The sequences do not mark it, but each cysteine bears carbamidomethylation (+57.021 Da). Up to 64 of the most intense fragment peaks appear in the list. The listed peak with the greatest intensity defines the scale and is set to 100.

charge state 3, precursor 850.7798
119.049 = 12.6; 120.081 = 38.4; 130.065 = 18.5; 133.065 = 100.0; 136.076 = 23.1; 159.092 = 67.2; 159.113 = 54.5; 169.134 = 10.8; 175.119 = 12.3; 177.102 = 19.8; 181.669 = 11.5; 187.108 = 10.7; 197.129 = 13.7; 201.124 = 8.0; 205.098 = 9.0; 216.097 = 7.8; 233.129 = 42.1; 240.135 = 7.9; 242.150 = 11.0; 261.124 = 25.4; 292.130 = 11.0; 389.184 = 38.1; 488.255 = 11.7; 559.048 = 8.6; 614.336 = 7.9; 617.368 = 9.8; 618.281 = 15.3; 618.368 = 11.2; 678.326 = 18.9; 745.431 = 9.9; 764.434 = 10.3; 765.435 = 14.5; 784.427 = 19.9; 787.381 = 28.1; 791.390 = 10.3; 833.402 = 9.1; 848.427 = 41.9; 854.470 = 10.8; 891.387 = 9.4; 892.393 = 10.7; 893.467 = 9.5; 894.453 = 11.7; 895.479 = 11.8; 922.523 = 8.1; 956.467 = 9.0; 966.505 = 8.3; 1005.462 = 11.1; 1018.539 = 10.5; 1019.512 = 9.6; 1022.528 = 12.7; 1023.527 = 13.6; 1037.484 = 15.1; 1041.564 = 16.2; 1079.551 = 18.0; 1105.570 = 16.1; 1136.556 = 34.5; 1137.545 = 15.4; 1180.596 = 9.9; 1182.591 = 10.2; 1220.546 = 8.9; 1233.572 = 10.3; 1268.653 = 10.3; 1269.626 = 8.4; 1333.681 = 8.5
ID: GEGAEITLHEVPVLSGLGLTM(ox)TGPR [90%]
Calculated mass: 2549.3159 Da
Error: +0.6 ppm
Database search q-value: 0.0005
Organism: Mycobacterium tuberculosis
What each peak is:
* 175.119 = y1+
* 216.097 = a3+
* 678.326 = y6+
* 784.427 = y8-CH4SO+
* 848.427 = y8+
* 1018.539 = y10+
* 1037.484 = b10+
* 1041.564 = y11-CH4SO+
* 1105.570 = y11+
* 1136.556 = b11+

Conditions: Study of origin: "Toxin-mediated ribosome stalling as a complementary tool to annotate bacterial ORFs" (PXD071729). The sample originates from Mycobacterium tuberculosis H37Rv. The digesting enzyme was trypsin. Recorded on Orbitrap Eclipse.